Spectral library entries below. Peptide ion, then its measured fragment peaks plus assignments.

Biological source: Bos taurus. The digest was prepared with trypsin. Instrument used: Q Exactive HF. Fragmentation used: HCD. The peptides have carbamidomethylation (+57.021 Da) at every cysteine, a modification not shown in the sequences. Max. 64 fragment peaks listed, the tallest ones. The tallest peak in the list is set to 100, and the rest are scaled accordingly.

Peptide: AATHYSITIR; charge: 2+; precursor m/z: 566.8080
(110.071, 85) imm H
(115.086, 11) a2
(120.081, 13)
(129.102, 28)
(130.086, 10)
(136.076, 14) imm Y
(143.081, 10) b2
(147.113, 20)
(155.118, 10)
(158.092, 23) y1-NH3
(169.133, 8)
(173.092, 14) internal AT
(175.119, 74) y1
(185.164, 25)
(187.107, 37)
(195.088, 15)
(201.086, 12)
(201.124, 10) internal SI
(203.122, 9)
(211.121, 8) internal TH-CO
(213.160, 16)
(226.118, 10) b3-H2O
(239.113, 21) internal TH
(240.136, 10)
(258.146, 18)
(273.135, 8) internal HY-CO
(276.155, 10)
(301.128, 8) internal HY
(322.189, 14)
(353.193, 9) a4
(381.187, 8) b4
(383.695, 10)
(386.204, 11)
(392.702, 15)
(445.249, 36) y7^2+
(462.257, 13)
(495.773, 15) y8^2+
(502.334, 8) y4
(536.266, 11)
(543.255, 9)
(546.284, 12)
(550.301, 10)
(555.236, 10)
(557.793, 7)
(560.304, 14)
(589.365, 58) y5
(647.333, 33)
(671.336, 11)
(678.350, 18)
(740.349, 7)
(745.387, 8)
(752.429, 100) y6
(784.397, 18)
(806.415, 15)
(821.395, 17)
(863.424, 10)
(889.488, 26) y7
(898.435, 15)
(903.435, 14)
(908.454, 8)
(920.457, 45)
(923.448, 10)
(931.464, 9)
(990.540, 9) y8
Estimated confidence: high, 99%

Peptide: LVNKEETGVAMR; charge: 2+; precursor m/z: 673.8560
(110.071, 6)
(129.102, 68)
(147.113, 15)
(158.092, 6) y1-NH3
(175.119, 43) y1
(185.164, 43) a2
(187.145, 7)
(197.130, 8)
(209.094, 8)
(213.160, 24) b2
(217.082, 13)
(226.119, 30)
(227.481, 8)
(243.147, 24) internal NK
(244.131, 7)
(246.156, 60)
(251.153, 6)
(258.145, 6) internal KE
(268.165, 12)
(283.143, 7)
(310.176, 14) b3-NH3
(325.185, 8)
(327.202, 6) b3
(353.182, 6)
(355.159, 6)
(364.152, 18)
(373.173, 7)
(377.193, 9) y3
(414.235, 29)
(415.169, 22)
(428.255, 8)
(457.250, 25)
(486.256, 6)
(504.266, 57)
(510.760, 19) y9^2+
(515.278, 6)
(515.751, 6)
(528.264, 8)
(533.285, 16) y5
(543.275, 29)
(559.272, 12) y10-NH3^2+
(561.296, 8)
(566.292, 10)
(567.783, 36) y10^2+
(617.310, 13) y11^2+
(622.307, 6)
(623.299, 6)
(634.333, 29) y6
(655.326, 10)
(656.374, 28)
(657.348, 12)
(665.347, 17) prec-NH3^2+
(763.374, 48) y7
(799.393, 14)
(800.394, 17)
(818.406, 13)
(874.415, 9) y8-H2O
(892.417, 100) y8
(947.438, 17)
(1020.513, 23) y9
(1060.527, 10)
(1117.539, 11) y10-NH3
(1131.568, 10)
(1134.558, 43) y10
Estimated confidence: high, 99%